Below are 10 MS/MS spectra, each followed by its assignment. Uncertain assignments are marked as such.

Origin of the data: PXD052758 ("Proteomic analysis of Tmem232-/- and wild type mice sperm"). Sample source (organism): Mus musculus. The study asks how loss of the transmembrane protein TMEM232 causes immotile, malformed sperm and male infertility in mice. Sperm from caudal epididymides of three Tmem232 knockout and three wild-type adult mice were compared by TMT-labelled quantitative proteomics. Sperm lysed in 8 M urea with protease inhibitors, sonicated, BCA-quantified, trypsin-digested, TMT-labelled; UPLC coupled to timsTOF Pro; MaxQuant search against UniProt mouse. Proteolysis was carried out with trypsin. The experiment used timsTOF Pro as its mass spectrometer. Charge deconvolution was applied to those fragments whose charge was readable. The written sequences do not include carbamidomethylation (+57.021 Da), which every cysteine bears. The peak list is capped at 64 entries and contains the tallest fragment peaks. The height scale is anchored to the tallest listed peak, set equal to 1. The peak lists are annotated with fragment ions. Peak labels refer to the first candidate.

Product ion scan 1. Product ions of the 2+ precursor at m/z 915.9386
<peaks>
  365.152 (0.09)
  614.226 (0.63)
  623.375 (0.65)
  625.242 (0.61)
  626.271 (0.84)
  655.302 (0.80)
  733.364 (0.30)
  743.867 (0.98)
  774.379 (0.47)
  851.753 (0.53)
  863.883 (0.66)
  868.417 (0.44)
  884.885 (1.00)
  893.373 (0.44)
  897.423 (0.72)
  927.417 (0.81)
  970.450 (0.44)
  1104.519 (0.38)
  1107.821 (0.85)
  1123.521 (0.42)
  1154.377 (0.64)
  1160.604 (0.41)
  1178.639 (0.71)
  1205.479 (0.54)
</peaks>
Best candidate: no peptide assigned

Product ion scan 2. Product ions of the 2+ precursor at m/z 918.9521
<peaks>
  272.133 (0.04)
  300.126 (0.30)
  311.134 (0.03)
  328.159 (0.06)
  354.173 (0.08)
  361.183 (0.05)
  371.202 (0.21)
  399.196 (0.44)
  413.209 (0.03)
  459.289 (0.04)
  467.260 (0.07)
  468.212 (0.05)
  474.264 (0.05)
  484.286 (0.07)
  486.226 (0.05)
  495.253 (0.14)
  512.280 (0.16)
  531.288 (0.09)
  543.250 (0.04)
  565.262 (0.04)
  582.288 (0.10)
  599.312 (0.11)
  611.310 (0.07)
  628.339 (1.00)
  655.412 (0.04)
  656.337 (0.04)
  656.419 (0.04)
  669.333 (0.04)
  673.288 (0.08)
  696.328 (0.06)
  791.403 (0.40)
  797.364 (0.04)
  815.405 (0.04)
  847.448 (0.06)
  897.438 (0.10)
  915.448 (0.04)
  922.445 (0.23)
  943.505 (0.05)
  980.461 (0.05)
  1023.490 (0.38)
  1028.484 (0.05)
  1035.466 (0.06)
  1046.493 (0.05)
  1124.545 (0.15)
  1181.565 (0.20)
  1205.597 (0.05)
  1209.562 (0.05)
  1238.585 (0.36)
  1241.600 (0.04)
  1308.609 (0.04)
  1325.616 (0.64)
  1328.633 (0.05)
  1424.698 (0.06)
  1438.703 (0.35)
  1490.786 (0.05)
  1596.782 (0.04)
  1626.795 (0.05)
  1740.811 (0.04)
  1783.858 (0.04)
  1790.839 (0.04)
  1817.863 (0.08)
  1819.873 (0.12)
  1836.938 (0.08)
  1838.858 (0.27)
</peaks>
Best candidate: no peptide assigned

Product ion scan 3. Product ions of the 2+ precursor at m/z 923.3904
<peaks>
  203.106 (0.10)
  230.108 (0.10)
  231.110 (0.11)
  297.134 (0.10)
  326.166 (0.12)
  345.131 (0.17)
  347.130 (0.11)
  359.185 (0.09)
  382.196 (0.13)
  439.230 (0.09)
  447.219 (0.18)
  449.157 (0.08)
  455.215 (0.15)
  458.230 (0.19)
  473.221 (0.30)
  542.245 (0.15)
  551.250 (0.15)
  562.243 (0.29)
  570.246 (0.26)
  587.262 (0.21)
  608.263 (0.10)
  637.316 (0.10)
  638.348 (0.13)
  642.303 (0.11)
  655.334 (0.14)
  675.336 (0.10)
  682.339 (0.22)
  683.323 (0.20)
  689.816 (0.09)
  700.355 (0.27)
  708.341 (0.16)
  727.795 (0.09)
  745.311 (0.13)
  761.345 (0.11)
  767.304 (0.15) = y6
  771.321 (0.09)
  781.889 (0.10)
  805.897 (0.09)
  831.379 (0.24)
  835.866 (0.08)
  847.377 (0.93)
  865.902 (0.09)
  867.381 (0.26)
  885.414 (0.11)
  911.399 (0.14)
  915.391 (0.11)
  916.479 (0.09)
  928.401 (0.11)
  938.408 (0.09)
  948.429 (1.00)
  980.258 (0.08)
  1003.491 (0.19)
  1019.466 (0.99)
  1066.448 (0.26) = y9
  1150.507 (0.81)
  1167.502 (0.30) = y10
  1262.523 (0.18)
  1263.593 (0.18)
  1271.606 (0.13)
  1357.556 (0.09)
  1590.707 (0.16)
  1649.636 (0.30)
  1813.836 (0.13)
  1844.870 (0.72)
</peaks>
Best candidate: EFVDGMTELGCDSTER (weak, 55%)

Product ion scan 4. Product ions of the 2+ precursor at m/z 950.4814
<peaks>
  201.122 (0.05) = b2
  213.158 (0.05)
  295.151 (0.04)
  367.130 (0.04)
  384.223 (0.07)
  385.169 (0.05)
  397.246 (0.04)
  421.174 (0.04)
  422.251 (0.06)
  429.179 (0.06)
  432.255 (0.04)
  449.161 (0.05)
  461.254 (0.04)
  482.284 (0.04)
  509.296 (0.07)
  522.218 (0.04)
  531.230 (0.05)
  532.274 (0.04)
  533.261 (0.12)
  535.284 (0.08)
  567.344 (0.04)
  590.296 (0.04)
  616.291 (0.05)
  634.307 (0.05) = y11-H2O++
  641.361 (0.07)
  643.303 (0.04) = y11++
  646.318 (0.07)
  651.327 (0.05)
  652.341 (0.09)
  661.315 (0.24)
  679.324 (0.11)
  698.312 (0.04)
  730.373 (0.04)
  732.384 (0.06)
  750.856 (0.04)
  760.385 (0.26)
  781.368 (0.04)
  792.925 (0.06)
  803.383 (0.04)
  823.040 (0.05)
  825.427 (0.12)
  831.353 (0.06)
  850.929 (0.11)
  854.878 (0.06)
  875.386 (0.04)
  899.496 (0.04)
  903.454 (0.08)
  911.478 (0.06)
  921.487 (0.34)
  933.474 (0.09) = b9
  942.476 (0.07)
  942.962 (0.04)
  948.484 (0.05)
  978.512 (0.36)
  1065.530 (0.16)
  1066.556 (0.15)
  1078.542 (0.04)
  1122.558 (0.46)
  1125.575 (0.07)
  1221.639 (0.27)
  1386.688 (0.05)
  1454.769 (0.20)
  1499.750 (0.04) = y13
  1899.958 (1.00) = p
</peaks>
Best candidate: SLISITTCGDFCILATK (very weak, 25%)

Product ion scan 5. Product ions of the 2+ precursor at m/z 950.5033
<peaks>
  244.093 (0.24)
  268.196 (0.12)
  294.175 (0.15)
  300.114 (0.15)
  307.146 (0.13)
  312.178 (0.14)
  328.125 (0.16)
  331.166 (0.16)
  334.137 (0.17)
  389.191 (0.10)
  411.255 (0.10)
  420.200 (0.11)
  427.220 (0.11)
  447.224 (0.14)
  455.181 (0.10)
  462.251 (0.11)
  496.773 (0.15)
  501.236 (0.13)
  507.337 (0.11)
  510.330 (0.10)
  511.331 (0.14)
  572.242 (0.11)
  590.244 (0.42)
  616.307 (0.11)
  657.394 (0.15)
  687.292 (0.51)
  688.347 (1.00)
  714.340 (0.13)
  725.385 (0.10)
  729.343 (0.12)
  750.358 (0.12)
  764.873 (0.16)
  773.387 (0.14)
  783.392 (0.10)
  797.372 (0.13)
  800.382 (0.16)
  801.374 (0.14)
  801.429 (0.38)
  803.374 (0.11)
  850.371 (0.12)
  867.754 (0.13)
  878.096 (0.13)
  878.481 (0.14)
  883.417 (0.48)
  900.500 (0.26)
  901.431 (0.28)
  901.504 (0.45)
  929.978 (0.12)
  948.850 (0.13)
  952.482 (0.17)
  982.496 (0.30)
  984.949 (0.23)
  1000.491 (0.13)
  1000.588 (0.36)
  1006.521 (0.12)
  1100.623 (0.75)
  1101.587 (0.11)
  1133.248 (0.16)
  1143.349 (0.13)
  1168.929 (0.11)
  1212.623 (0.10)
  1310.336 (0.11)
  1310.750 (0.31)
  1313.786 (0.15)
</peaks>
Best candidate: unidentified

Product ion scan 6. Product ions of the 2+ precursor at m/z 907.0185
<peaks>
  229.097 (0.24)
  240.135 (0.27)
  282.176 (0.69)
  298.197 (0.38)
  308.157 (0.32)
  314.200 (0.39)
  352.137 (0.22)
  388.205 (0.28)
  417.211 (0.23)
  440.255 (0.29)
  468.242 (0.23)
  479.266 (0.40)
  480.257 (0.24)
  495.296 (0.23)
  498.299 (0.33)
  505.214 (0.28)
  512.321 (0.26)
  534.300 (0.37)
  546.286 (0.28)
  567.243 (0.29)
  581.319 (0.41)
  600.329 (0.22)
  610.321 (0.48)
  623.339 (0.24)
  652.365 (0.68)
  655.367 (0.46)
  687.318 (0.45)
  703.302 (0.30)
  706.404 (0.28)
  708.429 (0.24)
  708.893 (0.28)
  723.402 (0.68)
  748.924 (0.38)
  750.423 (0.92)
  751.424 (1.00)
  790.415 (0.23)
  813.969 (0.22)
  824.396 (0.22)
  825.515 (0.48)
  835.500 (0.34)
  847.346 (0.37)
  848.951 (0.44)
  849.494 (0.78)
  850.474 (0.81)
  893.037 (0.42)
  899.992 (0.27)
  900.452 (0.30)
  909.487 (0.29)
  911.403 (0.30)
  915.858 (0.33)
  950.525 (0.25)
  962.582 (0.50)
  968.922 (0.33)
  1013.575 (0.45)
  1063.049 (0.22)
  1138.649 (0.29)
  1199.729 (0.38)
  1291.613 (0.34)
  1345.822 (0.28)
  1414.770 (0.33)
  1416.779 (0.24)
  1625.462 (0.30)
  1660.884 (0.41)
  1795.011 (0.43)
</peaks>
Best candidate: unknown

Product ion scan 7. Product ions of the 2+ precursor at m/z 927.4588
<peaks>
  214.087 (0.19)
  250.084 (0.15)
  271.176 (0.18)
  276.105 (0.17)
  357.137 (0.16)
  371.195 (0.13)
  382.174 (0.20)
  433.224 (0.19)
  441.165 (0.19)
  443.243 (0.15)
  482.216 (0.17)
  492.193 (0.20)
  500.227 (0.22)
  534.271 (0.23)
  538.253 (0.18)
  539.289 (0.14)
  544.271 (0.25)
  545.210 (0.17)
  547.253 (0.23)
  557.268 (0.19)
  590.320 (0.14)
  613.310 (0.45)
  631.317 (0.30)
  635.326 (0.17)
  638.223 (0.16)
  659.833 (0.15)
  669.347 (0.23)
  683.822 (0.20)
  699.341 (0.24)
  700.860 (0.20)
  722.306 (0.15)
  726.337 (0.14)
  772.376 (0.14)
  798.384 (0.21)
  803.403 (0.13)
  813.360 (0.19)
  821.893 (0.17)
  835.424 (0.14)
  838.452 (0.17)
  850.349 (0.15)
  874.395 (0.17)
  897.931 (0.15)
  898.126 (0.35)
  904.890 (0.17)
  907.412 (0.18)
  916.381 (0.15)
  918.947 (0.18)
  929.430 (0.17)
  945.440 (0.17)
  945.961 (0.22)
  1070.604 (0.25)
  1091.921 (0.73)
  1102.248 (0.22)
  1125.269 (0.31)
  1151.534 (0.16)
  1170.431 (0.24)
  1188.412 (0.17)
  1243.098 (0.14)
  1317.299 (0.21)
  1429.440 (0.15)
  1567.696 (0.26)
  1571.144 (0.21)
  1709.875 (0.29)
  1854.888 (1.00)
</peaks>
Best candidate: no confident match

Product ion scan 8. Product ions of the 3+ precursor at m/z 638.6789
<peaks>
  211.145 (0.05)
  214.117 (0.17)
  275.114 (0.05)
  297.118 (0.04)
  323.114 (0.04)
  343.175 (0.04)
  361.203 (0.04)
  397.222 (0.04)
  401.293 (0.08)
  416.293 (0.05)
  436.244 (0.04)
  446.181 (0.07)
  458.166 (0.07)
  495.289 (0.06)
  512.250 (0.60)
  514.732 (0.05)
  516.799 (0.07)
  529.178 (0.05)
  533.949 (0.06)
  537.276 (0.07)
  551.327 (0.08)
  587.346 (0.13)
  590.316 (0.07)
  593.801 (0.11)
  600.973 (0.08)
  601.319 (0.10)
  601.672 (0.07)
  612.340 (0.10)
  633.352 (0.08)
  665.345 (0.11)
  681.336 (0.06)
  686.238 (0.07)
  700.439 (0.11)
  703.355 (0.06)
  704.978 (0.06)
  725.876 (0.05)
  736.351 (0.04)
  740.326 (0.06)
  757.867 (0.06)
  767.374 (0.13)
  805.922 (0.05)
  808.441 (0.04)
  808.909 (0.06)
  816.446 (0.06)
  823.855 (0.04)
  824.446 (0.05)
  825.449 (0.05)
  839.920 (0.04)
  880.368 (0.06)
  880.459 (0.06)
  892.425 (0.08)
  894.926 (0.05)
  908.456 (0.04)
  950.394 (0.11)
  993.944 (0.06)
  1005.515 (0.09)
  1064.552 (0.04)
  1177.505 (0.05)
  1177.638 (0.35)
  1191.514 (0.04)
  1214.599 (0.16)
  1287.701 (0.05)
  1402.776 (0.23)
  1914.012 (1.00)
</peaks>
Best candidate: no peptide assigned

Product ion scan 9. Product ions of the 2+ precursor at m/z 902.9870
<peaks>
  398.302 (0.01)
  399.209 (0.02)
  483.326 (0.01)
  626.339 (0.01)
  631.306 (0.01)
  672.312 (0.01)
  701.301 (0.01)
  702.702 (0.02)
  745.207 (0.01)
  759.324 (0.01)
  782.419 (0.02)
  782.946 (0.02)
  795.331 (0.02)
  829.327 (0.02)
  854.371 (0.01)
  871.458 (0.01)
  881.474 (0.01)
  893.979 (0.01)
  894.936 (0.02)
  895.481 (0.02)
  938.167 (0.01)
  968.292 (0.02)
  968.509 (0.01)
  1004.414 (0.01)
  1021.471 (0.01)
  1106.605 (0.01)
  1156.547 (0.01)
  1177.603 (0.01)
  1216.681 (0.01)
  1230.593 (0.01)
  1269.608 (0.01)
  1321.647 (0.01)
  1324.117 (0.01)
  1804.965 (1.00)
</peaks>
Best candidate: not identified

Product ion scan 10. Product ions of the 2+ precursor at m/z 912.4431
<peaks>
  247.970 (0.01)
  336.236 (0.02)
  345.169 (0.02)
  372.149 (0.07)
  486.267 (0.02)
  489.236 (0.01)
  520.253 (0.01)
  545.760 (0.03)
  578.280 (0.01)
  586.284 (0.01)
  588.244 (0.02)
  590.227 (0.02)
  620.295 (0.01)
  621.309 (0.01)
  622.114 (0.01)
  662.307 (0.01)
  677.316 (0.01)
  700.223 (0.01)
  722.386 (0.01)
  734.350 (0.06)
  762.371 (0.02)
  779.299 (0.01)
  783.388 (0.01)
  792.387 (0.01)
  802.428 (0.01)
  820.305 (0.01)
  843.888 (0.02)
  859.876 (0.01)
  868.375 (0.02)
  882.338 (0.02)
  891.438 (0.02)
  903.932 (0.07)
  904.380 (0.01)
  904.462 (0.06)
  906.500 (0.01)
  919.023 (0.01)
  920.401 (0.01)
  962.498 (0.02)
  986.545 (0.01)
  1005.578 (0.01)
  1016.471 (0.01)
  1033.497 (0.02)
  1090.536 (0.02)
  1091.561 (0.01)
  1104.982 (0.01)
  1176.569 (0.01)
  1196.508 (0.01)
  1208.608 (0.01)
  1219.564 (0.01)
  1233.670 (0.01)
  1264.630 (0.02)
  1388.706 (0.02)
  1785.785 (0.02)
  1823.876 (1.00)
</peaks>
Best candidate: unknown